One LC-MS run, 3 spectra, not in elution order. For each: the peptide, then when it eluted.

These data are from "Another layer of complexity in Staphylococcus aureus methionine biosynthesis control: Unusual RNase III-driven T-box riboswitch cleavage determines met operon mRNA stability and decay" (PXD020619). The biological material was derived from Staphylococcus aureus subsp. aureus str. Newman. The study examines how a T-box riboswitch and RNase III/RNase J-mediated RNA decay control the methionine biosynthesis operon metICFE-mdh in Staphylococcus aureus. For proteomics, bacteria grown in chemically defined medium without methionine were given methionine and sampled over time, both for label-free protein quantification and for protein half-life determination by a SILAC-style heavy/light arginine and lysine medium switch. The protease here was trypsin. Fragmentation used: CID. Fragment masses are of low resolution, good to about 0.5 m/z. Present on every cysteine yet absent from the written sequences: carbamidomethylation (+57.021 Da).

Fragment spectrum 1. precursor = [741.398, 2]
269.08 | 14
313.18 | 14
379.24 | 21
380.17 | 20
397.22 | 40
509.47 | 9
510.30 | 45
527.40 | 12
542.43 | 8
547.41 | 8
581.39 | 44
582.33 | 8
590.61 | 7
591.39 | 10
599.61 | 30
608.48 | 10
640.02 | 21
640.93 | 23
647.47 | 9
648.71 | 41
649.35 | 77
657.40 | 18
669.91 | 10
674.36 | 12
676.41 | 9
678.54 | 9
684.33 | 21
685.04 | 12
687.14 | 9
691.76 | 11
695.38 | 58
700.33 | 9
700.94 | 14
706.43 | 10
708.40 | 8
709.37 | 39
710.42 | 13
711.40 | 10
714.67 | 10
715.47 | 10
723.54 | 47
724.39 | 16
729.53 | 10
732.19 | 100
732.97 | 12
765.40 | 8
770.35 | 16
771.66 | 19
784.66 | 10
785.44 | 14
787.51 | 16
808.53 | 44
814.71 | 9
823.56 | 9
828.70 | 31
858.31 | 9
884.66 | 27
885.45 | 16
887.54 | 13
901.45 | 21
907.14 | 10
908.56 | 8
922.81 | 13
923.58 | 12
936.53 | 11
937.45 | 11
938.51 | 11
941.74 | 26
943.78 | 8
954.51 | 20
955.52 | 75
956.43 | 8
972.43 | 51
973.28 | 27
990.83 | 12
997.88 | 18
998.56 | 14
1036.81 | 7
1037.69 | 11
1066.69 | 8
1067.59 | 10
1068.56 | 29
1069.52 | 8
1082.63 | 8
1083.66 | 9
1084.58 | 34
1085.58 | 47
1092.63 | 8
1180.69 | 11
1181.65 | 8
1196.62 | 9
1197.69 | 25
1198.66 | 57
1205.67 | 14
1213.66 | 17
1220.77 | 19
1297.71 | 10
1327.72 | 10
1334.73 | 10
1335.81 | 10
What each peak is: 269.08 (y2 +NK[Label:13C(6)15N(2)]) | 397.22 (y3 +Q) | 510.30 (y4 +I) | 581.39 (y5 +A) | 695.38 (y6 +N) | 808.53 (y7 +L) | 955.52 (y8 +M[Oxidation]) | 1084.58 (y9 +E) | 1198.66 (y10 +N) | 1297.71 (y11 +V) | 649.35 (y11²⁺) | 685.04 (y12²⁺ +A) | 527.40 (b5) | 674.36 (b6 +M[Oxidation]) | 787.51 (b7 +L) | 901.45 (b8 +N) | 972.43 (b9 +A) | 1085.58 (b10 +I) | 1213.66 (b11 +Q) | 1327.72 (b12 +N) | 379.24 (y3-H2O) | 938.51 (y8-NH3) | 770.35 (b7-NH3) | 954.51 (b9-H2O) | 1068.56 (b10-NH3) | 1196.62 (b11-NH3) | 1067.59 (b10-H2O or y9-NH3) | 732.19 (prec-H2O²⁺) | 582.33 (y5 M+1) | 956.43 (y8 M+1) | 973.28 (b9 M+1) | 1069.52 (b10-NH3 M+1)
Peptide call: LAVNEM[Oxidation]LNAIQNK[Label:13C(6)15N(2)] (firm)
Retention time: 105.1 min

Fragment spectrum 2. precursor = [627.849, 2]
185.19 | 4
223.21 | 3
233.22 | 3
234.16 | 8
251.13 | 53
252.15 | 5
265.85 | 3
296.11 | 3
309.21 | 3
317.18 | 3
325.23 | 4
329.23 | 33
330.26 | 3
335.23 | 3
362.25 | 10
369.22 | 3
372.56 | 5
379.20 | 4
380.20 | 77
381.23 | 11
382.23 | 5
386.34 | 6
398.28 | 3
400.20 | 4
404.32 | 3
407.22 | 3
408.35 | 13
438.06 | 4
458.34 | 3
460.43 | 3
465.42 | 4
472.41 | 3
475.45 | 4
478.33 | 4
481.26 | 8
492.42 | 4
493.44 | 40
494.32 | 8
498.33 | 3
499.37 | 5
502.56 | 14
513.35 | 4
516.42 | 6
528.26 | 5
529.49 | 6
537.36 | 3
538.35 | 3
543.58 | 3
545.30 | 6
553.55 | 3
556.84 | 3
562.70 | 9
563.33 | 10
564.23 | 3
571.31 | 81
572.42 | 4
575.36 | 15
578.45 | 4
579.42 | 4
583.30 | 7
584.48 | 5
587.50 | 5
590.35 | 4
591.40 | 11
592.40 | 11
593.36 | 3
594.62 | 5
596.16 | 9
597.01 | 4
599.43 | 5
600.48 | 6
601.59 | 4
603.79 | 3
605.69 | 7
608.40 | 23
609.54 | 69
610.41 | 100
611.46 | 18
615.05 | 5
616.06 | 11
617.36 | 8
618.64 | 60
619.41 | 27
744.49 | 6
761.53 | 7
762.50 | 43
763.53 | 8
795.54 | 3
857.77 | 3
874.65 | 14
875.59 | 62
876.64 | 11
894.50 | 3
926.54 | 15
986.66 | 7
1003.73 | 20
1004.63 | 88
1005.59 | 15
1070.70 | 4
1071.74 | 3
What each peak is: 185.19 (y1 +R[Label:13C(6)15N(4)]) | 329.23 (y3 +GS) | 458.34 (y4 +E) | 762.50 (y7 +K[Label:13C(6)15N(2)]PA) | 875.59 (y8 +L) | 1004.63 (y9 +E) | 571.31 (y10²⁺ +H) | 251.13 (b2 +LH) | 380.20 (b3 +E) | 493.44 (b4 +L) | 926.54 (b8) | 1070.70 (b10 +GS) | 608.40 (y6-H2O) | 744.49 (y7-H2O) | 986.66 (y9-H2O) | 233.22 (b2-H2O) | 234.16 (b2-NH3) | 362.25 (b3-H2O) | 223.21 (a2) | 465.42 (a4) | 618.64 (prec-H2O²⁺) | 381.23 (b3 M+1) | 494.32 (b4 M+1) | 763.53 (y7 M+1) | 876.64 (y8 M+1) | 1005.59 (y9 M+1) | 1071.74 (b10 M+1)
Peptide call: LHELK[Label:13C(6)15N(2)]PAEGSR[Label:13C(6)15N(4)] (firm)
Retention time: 20.6 min

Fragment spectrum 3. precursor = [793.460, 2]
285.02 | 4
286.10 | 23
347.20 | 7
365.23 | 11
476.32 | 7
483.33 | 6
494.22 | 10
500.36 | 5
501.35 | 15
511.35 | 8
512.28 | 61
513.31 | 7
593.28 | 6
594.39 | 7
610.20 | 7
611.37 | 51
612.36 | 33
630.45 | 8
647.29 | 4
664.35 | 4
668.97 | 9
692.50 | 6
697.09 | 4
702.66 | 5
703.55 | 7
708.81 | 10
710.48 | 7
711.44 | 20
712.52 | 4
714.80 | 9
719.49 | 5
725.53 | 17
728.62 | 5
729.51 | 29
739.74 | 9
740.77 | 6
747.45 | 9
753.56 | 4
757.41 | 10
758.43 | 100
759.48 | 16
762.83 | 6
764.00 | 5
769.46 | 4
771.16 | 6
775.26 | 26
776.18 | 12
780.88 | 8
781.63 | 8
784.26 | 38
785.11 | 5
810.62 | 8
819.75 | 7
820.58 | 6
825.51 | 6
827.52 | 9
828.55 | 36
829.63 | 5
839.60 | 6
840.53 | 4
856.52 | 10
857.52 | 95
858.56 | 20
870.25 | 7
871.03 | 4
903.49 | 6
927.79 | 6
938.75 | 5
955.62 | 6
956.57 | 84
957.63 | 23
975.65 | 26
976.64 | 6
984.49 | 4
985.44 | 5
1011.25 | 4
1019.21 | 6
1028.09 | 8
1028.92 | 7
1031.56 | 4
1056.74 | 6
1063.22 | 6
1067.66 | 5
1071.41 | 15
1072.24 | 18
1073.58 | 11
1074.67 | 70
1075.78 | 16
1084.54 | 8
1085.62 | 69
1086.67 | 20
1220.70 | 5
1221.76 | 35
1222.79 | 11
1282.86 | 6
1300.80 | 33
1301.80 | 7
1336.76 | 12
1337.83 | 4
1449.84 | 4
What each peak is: 286.10 (y2 +TR[Label:13C(6)15N(4)]) | 512.28 (y4 +PE) | 611.37 (y5 +V) | 758.43 (y6 +F) | 857.52 (y7 +V) | 956.57 (y8 +V) | 1085.62 (y9 +E) | 1221.76 (y10 +K[Label:13C(6)15N(2)]) | 1336.76 (y11 +D) | 668.97 (y11²⁺) | 1449.84 (y12 +L) | 725.53 (y12²⁺) | 365.23 (b3 +K[Label:13C(6)15N(2)]LD) | 501.35 (b4 +K[Label:13C(6)15N(2)]) | 630.45 (b5 +E) | 729.51 (b6 +V) | 828.55 (b7 +V) | 975.65 (b8 +F) | 1074.67 (b9 +V) | 1300.80 (b11 +PE) | 494.22 (y4-H2O) | 593.28 (y5-H2O) | 594.39 (y5-NH3) | 1067.66 (y9-H2O) | 347.20 (b3-H2O) | 483.33 (b4-H2O) | 711.44 (b6-H2O) | 810.62 (b7-H2O) | 1056.74 (b9-H2O) | 1282.86 (b11-H2O) | 784.26 (prec-H2O²⁺) | 513.31 (y4 M+1) | 759.48 (y6 M+1) | 829.63 (b7 M+1) | 858.56 (y7 M+1) | 976.64 (b8 M+1) | 1075.78 (b9 M+1) | 1086.67 (y9 M+1) | 1222.79 (y10 M+1) | 1301.80 (b11 M+1) | 1337.83 (y11 M+1)
Peptide call: K[Label:13C(6)15N(2)]LDK[Label:13C(6)15N(2)]EVVFVPETR[Label:13C(6)15N(4)] (firm)
Retention time: 56.2 min